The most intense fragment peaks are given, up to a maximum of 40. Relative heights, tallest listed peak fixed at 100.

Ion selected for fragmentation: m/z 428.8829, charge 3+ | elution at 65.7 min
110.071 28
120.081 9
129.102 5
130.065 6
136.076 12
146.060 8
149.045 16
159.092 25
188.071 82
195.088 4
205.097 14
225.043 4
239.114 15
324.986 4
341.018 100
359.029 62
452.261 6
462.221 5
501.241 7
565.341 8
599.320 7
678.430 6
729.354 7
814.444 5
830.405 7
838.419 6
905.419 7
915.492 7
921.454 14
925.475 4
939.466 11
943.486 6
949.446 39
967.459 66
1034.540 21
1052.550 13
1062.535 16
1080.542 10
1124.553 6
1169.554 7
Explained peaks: 110.071 (Imm-H), 159.092 (Imm-W), 205.097 (y(1)), 239.114 (b(2)), 501.241 (internal DRTQ), 939.466 (a(8)), 949.446 (b(8)-H2O), 967.459 (b(8)), 1052.550 (a(9)), 1062.535 (b(9)-H2O), 1080.542 (b(9))
Peptide: HTLDDRTQLW
Est. probability: 0.90
Mods: none | Formula: C56H85N17O18 | Calculated mass: 1283.6258 Da | Mass error: +0.8 ppm | Bonds covered: 3 of 9 | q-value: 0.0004 | Protein match: Serrate RNA effector molecule homolog (SRRT, Q9BXP5) | Protein positions: 529-538 | Observed mass: 1283.627 Da | Residues whose order the peaks leave open: H1-T2, L3-Q8

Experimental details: Material from Homo sapiens was analysed. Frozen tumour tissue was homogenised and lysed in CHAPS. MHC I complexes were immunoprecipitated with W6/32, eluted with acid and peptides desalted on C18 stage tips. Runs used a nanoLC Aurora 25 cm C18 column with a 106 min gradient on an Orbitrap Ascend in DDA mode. Recorded for this sample: material: primary tumor tissue (colon); clinical group: colorectal adenocarcinoma; extract: HLA class I peptides (W6/32 immunoprecipitation). The experiment did not involve protease digestion of the sample. MS used: Orbitrap Ascend.